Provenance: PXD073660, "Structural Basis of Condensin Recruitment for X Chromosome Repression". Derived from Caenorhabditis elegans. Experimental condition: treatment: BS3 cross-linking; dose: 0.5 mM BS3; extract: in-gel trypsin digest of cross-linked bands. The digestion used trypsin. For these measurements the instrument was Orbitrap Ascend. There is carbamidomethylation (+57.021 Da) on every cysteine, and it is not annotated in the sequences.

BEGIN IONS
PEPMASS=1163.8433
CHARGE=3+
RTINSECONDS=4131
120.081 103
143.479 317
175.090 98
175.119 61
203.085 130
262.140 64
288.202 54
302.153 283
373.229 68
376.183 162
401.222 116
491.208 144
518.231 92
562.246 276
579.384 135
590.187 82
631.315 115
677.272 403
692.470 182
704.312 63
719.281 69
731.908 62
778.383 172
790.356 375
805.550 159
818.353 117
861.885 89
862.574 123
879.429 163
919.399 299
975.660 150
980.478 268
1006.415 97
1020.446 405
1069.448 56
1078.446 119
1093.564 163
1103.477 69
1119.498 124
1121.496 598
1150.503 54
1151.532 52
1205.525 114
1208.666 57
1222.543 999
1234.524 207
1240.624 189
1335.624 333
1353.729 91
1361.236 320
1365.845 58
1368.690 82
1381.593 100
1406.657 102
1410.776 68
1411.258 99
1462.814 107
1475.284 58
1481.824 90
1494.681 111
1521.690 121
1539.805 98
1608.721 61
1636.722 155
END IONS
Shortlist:
* MAVVDGMNGMLDFLNNMDDALTTTELDADNDK [0.99]
PTMs: none
Molecular formula: C143H229N37O56S4
Share of listed intensity explained: 61%
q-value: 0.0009
Taxon: Caenorhabditis elegans
Residues the ladder does not order: M1-A2, D5-M7, G9-M10, N16-M17, D31-K32
Peaks accounted for: y2+ 262.140; y3+ 376.183; y4+ 491.208; y5+ 562.246; y6+ 677.272; y7+ 790.356; y8+ 919.399; y9+ 1020.446; y10+ 1121.496; y11+ 1222.543; y12+ 1335.624; y13+ 1406.657; y14+ 1521.690; y15+ 1636.722; b2+ 203.085; b3+ 302.153; b4+ 401.222; b7+ 704.312; b8+ 818.353; b10+ 1006.415; b11+ 1119.498; b12+ 1234.524; b13+ 1381.593; b14+ 1494.681; b15+ 1608.721; y10-H2O+ 1103.477; y11-NH3+ 1205.525; a2+ 175.090; a4+ 373.229; F immonium 120.081